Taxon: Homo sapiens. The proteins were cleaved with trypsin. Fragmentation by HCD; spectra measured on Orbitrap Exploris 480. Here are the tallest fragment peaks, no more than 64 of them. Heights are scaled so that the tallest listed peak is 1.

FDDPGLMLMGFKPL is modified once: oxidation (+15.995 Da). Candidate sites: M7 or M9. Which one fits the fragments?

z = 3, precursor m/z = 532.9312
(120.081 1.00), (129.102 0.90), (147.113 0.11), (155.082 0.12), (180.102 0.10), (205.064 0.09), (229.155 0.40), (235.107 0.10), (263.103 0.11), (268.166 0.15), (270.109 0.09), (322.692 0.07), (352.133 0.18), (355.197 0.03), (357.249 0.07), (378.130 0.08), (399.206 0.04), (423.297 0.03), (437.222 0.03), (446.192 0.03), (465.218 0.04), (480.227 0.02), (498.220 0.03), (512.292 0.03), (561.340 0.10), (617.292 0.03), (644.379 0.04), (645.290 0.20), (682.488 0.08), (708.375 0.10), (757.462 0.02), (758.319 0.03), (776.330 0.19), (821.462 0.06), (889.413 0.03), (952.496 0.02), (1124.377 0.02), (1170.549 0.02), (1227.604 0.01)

The site of modification is M9; the peptide is FDDPGLMLM(+15.99)GFKPL. y6 at 708.375, b7 at 776.330 and y7 at 821.462 can be explained by M9 but not by M7.

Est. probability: 0.99
Peak identities:
229.155: y2
357.249: y3
561.340: y5
708.375: y6
821.462: y7
952.496: y8
263.103: b2
378.130: b3
645.290: b6
776.330: b7
889.413: b8
644.379: y6-64
757.462: y7-64
758.319: b7-18
235.107: a2
617.292: a6
155.082: internal PG
205.064: internal M(+15.99)G
268.166: internal PGL
270.109: internal DPG
352.133: internal M(+15.99)GF
399.206: internal PGLM
465.218: internal LM(+15.99)GF
480.227: internal M(+15.99)GFK
512.292: internal PGLML
120.081: imm F